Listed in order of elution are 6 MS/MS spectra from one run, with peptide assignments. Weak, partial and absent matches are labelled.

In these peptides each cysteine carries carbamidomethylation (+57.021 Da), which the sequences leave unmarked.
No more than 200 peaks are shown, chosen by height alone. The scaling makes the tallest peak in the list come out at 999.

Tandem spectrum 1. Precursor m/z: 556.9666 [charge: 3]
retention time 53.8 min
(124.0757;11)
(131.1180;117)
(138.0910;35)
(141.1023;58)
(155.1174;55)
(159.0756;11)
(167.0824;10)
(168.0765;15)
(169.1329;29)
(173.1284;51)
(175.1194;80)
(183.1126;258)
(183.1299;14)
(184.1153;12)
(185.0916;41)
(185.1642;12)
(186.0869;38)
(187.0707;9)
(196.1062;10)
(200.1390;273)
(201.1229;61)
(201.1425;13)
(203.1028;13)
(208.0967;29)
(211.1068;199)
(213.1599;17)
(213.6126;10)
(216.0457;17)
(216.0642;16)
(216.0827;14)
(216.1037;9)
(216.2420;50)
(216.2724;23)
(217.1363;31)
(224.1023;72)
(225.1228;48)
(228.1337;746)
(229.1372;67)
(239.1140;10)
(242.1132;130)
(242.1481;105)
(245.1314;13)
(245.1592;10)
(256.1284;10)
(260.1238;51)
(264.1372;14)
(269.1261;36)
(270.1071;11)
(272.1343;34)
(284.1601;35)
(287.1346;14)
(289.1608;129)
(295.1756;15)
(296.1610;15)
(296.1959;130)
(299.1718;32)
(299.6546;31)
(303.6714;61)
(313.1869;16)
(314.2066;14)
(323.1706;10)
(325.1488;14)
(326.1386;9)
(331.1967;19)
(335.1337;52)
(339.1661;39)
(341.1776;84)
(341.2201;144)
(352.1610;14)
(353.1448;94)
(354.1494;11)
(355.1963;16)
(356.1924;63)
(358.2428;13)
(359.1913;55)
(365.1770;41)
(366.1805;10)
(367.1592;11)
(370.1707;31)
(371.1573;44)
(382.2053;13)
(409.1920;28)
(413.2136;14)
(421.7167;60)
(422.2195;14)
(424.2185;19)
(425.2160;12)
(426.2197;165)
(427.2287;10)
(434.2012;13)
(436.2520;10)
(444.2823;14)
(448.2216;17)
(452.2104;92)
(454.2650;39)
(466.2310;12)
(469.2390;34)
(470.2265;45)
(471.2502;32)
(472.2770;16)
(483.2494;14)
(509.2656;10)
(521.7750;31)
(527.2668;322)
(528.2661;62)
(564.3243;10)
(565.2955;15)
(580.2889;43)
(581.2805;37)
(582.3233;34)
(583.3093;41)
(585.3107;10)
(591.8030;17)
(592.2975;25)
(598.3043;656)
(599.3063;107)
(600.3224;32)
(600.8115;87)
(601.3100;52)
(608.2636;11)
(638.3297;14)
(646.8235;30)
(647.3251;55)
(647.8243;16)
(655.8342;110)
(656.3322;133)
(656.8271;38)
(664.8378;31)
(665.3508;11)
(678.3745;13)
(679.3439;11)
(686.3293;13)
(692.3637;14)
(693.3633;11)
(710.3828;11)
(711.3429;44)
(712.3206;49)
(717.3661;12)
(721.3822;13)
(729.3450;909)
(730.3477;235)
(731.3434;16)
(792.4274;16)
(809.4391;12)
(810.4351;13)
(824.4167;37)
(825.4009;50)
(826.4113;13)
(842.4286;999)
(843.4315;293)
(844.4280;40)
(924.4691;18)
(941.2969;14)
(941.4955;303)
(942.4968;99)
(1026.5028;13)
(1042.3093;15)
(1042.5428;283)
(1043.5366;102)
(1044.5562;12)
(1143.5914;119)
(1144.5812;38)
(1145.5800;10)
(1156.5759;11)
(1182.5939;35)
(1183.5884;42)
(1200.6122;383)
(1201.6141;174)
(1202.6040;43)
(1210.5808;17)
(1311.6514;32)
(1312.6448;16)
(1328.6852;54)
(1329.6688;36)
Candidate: INLQGTTVLMATHNR
Confidence: near certain, 99%
Protein: Cell division ATP-binding protein FtsE (ftsE, A0AAX1K3Y1)
Observed mass: 1667.878 Da
Ions assigned: y7 at 842.4286; y6 at 729.3450; b2 at 228.1337; y5 at 598.3043; y11 at 1200.6122; y4 at 527.2668; y8 at 941.4955; y7 13C at 843.4315; y9 at 1042.5428; a2 at 200.1390; int TV-H2O at 183.1126; y6 13C at 730.3477; b2-NH3 at 211.1068; y11 13C at 1201.6141; y3 at 426.2197; b3 at 341.2201; y12-NH3++ at 656.3322; int TVL-H2O at 296.1959; int GTT-H2O at 242.1132; y2 at 289.1608; y10 at 1143.5914; y12-H2O++ at 655.8342; y5 13C at 599.3063; int LQ at 242.1481; y8 13C at 942.4968; y11++ at 600.8115; y1 at 175.1194; b2 13C at 229.1372; int NLQ at 356.1924; y4 13C at 528.2661; int TV at 201.1229; y7++ at 421.7167; int GTTV at 359.1913; y11++ 13C at 601.3100; int GTT at 260.1238; int TV-CO at 173.1284; y7-NH3 at 825.4009; y6-NH3 at 712.3206; y5-H2O at 580.2889; y11-NH3 at 1183.5884; y6++ at 365.1770; int TT-H2O at 185.0916; y7 13C2 at 844.4280; int QG at 186.0869; y7-H2O at 824.4167; y5-NH3 at 581.2805; int QGT-H2O at 269.1261; y11-H2O at 1182.5939; y2-NH3 at 272.1343; y8++ at 471.2502; int LQG at 299.1718; y12-NH3 at 1311.6514; y12++ at 664.8378; int LM-CO at 217.1363; y9++ at 521.7750; y5++ at 299.6546; y3-NH3 at 409.1920; y11-NH3++ at 592.2975; y8-NH3 at 924.4691; int VL at 213.1599; y11-H2O++ at 591.8030; y12-NH3 13C at 1312.6448; int NLQG at 413.2136; y7++ 13C at 422.2195; int QGT at 287.1346; int TVL at 314.2066; y4++ at 264.1372; y7-NH3 13C at 826.4113; a2 13C at 201.1425; int TT at 203.1028; y13++ at 721.3822; int LM at 245.1314; b8-NH3 at 810.4351; int TV-H2O 13C at 184.1153; int VL-CO at 185.1642; int GT at 159.0756; b7-H2O at 710.3828; b5-NH3 at 509.2656; int TH at 239.1140; y3++ at 213.6126

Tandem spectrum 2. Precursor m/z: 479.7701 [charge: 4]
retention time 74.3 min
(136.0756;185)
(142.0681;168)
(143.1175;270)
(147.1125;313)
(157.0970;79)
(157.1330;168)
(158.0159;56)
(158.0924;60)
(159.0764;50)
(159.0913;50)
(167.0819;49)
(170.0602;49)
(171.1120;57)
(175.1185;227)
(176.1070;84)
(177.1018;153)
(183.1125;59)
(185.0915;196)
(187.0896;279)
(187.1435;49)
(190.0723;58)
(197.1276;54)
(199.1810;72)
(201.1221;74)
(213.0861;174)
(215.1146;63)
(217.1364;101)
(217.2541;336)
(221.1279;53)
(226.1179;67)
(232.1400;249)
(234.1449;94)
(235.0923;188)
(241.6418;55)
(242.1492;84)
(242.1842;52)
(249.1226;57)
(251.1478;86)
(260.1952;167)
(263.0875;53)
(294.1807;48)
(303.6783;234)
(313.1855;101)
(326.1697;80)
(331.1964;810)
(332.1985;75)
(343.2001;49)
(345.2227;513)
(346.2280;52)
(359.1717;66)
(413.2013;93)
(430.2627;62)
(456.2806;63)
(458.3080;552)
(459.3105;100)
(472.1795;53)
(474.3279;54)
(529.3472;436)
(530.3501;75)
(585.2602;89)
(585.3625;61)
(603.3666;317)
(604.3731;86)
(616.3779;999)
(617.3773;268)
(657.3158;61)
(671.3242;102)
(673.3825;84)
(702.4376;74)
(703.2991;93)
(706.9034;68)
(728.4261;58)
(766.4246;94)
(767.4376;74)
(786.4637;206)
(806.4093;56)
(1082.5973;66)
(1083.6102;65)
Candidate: MMLKPSIDTLLDKVPSK
Confidence: near certain, 99%
Protein: DNA-directed RNA polymerase subunit omega (rpoZ, Q8DVK5)
Observed mass: 1915.051 Da
Ions assigned: y3 at 331.1964; y1 at 147.1125; y7 at 786.4637; a2 at 235.0923; b6-NH3 at 671.3242; y3-H2O at 313.1855; y2 at 234.1449; int PSID at 413.2013; y6 at 673.3825; y3-H2O++ at 157.0970; y3 13C at 332.1985; y13++ at 706.9034; int LDKV at 456.2806; y4 at 430.2627; b2 at 263.0875

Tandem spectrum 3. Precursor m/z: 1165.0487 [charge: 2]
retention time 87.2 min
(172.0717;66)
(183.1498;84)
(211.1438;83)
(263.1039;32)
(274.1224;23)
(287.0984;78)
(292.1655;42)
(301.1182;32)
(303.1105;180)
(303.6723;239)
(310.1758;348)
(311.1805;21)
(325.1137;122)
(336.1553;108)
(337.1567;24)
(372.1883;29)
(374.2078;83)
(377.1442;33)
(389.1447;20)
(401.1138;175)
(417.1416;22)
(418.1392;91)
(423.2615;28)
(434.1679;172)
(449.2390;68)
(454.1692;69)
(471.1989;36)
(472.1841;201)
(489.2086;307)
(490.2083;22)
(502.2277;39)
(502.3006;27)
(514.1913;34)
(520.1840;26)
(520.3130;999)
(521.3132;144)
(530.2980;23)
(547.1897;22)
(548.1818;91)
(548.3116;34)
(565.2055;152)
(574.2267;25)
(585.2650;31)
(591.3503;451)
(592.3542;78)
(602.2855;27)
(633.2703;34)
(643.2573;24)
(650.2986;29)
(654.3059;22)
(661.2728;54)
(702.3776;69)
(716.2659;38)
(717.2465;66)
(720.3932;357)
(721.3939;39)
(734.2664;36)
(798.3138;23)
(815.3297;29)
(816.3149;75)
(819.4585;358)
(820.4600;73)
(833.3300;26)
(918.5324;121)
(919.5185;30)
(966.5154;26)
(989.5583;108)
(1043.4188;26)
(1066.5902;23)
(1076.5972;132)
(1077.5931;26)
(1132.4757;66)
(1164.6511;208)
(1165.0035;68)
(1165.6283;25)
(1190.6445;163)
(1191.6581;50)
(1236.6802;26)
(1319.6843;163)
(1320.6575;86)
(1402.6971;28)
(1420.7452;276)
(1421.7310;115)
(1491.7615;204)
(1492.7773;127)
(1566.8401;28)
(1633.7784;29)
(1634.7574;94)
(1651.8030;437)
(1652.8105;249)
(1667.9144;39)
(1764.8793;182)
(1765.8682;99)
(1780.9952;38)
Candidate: FDNGMICATENSAVVEAPIYK
Confidence: near certain, 99%
Protein: Aldehyde-alcohol dehydrogenase (adhE, A0AAX1K2M4)
Observed mass: 2328.083 Da
Ions assigned: y4 at 520.3130; y5 at 591.3503; y15 at 1651.8030; y7 at 819.4585; y6 at 720.3932; y2 at 310.1758; y13 at 1420.7452; y15 13C at 1652.8105; y14 at 1491.7615; y16 at 1764.8793; int NGM at 303.1105; b4 at 434.1679; y12 at 1319.6843; y11 at 1190.6445; b5 at 565.2055; y4 13C at 521.3132; y10 at 1076.5972; y14 13C at 1492.7773; y8 at 918.5324; y9 at 989.5583; y16 13C at 1765.8682; y15-NH3 at 1634.7574; b5-NH3 at 548.1818; int DNGM at 418.1392; int PI-CO at 183.1498; int PI at 211.1438; int PIY at 374.2078; y5 13C at 592.3542; int DNG at 287.0984; y7 13C at 820.4600; y6-H2O at 702.3776; int NG at 172.0717; b6-NH3 at 661.2728; y11 13C at 1191.6581; y2-H2O at 292.1655; y6 13C at 721.3939; b3 at 377.1442; b2 at 263.1039; y15-H2O at 1633.7784; int NSAV at 372.1883; y3 at 423.2615; y4-H2O at 502.3006; y10 13C at 1077.5931; y10-NH3++ at 530.2980; int IC at 274.1224; b4-NH3 at 417.1416; b5-H2O at 547.1897; y2 13C at 311.1805

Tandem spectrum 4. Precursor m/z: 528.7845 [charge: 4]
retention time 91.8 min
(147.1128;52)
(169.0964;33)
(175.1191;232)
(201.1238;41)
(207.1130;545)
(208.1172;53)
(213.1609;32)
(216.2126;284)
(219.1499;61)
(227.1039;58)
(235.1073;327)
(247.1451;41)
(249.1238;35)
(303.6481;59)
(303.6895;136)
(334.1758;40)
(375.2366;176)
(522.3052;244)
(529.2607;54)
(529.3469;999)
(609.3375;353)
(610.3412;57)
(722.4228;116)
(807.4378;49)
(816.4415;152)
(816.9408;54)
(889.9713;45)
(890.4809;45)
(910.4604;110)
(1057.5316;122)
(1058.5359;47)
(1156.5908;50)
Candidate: AYVFESLRPTPELSFTVR
Confidence: very likely, 90%
Protein: Phosphoglucomutase (IGS65_002860, A0AAX1K4R5)
Observed mass: 2111.109 Da
Ions assigned: a2 at 207.1130; y5 at 609.3375; b2 at 235.1073; y4 at 522.3052; y1 at 175.1191; y3 at 375.2366; y14++ at 816.4415; y6 at 722.4228; int VF-CO at 219.1499; int PE at 227.1039; y5 13C at 610.3412; y14++ 13C at 816.9408; a2 13C at 208.1172; y14-H2O++ at 807.4378; y15++ 13C at 890.4809; y15++ at 889.9713; int SL at 201.1238; int VF at 247.1451; b3 at 334.1758; int FT at 249.1238

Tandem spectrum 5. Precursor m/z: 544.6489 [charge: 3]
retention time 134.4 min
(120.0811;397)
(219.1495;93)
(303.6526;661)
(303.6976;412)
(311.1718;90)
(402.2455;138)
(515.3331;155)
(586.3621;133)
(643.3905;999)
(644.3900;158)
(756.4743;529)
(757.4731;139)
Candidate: GASILGMFVIGALVQR
Confidence: very likely, 90%
Protein: PTS mannose/fructose/sorbose transporter family subunit IID (IGS65_009085, A0AAX1K2R3)
Observed mass: 1630.925 Da
Ions assigned: y6 at 643.3905; y7 at 756.4743; F immonium at 120.0811; y6 13C at 644.3900; y4 at 515.3331; y7 13C at 757.4731; y3 at 402.2455; y5 at 586.3621; b4-H2O at 311.1718

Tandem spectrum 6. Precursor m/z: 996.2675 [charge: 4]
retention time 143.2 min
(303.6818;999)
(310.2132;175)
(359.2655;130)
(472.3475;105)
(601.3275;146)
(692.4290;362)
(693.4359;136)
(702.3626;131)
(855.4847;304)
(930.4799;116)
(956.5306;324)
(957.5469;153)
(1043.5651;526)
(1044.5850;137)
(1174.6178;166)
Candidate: LTLDELFEKKDEIALEVQHQVAEEMSTYGYIIVK
Confidence: toss-up, 60%
Observed mass: 3981.041 Da
Ions assigned: y9 at 1043.5651; y6 at 692.4290; y8 at 956.5306; y7 at 855.4847; b3-H2O at 310.2132; y10 at 1174.6178; y6 13C at 693.4359; y3 at 359.2655; y4 at 472.3475

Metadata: Sample species: Streptococcus mutans serotype C. Recorded for this sample: material: cytoplasmic membrane; medium: Terleckyj defined medium; genotype: wild type. The peptides come from proteins digested with trypsin. Acquired on Q Exactive HF.